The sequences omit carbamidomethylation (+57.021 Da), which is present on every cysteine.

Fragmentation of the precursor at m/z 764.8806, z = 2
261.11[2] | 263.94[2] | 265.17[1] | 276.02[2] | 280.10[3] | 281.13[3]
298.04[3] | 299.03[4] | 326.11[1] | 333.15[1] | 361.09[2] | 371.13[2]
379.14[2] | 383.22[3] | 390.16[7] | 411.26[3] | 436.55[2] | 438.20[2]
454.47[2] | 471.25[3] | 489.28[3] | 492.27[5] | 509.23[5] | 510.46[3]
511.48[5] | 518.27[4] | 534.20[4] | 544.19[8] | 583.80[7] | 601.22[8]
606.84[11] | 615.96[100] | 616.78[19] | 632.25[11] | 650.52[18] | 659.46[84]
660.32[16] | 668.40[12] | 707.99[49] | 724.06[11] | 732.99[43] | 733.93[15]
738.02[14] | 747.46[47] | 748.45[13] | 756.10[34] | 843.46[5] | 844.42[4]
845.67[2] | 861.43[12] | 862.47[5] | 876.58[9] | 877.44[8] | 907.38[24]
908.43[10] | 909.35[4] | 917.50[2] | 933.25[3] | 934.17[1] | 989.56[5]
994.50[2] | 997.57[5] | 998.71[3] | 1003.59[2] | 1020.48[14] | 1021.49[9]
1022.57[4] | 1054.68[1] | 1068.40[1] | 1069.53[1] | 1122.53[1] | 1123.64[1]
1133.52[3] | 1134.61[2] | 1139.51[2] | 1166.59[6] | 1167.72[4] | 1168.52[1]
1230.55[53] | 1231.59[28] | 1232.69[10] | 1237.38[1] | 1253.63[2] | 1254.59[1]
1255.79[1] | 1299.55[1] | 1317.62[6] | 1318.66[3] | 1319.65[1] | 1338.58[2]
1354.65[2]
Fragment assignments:
- y(10)²⁺, 615.96
- y(11)²⁺, 659.46
- y(10), 1230.55
- y(12)²⁺, 707.99
- precursor-H2O²⁺, 756.10
- y(10) M+1, 1231.59
- y(7), 907.38
- y(11)-H2O²⁺, 650.52
- y(8), 1020.48
- y(5), 632.25
- y(10)-H2O²⁺, 606.84
- y(7) M+1, 908.43
- y(8) M+1, 1021.49
- y(3), 390.16
- y(11), 1317.62
- b(5)-NH3, 492.27
- b(5), 509.23
- y(4), 518.27
- b(3), 299.03
- y(9), 1133.52
- y(11) M+1, 1318.66
- b(3)-H2O, 281.13
- b(11), 1253.63
- y(9) M+1, 1134.61
- b(11) M+1, 1254.59
Match: NPSPLLM[+15.9949]QNQNTR (0.99)
Modifications: oxidation on M7; Precursor mass error: +0.2 ppm; Explained intensity: 57%; Backbone bonds with an ion: 10 of 12; Observed mass: 1527.747 Da; Order not shown by the fragments: M7-Q8, T12-R13

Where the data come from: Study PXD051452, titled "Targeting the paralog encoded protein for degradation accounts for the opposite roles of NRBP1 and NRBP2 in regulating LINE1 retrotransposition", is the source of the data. Taxonomy: Homo sapiens. Recorded for this sample: strain: MCF-7; material: cells; extract: immunoprecipitate, in-gel trypsin digest. Proteins were cut into peptides with trypsin. MS2 resolution: low (0.5 m/z tolerance).